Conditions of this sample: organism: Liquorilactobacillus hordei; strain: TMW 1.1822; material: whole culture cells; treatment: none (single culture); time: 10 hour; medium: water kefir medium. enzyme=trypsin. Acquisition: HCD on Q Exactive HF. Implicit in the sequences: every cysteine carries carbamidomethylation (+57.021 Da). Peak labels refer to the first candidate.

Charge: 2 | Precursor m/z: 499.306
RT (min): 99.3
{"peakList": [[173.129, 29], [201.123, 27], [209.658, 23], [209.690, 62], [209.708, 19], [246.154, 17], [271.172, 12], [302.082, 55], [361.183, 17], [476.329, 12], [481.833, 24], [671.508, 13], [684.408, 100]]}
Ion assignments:
mz,ion
246.15,y2
361.18,y3
684.41,y6
201.12,b2
173.13,a2
Hits:
- SLLPLLDAR, 0.99
Modifications: none | Matched intensity: 46% | Bonds covered: 4 of 8 | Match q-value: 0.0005 | Source protein: Phosphoribosylformylglycinamidine cyclo-ligase (purM, A0A3S6QN91) | Species: Liquorilactobacillus hordei | Observed mass: 996.597 Da